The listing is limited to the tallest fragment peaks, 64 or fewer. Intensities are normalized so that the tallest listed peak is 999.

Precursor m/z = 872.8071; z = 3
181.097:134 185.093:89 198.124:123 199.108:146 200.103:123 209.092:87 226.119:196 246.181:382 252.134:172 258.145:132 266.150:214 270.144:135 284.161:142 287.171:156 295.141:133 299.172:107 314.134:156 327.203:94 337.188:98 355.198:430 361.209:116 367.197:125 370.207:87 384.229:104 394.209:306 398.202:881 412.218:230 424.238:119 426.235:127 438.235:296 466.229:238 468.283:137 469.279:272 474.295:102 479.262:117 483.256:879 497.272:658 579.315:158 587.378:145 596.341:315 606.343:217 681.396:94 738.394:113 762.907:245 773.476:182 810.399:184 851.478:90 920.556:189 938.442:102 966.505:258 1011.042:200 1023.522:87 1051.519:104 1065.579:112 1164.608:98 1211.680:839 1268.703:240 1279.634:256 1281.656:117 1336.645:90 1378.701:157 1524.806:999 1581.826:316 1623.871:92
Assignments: internal PT-H2O at 181.097, internal PS at 185.093, a2 at 198.124, internal PT at 199.108, internal AQ at 200.103, b2 at 226.119, y2 at 246.181, internal PTA-H2O at 252.134, internal SVA at 258.145, internal PSV-H2O at 266.150, internal PTA at 270.144, internal PSV at 284.161, b3-H2O at 295.141, internal AQV at 299.172, internal PTD at 314.134, internal PSVA at 355.198, y3 at 361.209, b4-H2O at 394.209, internal PTAQ at 398.202, b4 at 412.218, internal QVPT at 426.235, internal PSVAL at 468.283, y4 at 474.295, b5 at 483.256, internal PTAQV at 497.272, y5 at 587.378, b6 at 596.341, y11++ at 606.343, y14++ at 762.907, y7 at 773.476, y19++ at 1011.042, y11 at 1211.680, y14 at 1524.806, y15 at 1623.871
Suggested sequence: [+57.0215]-APSVALPTAQVPTDPGHFSVLLDVK
Assignment confidence: low
Observed mass: 2615.399 Da

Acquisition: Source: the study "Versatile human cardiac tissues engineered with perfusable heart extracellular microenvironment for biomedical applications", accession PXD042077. This one is from Sus scrofa domesticus. The sample: material: decellularized heart extracellular matrix hydrogel. The digestion used trypsin. Instrument = Q Exactive HF; fragmentation = HCD.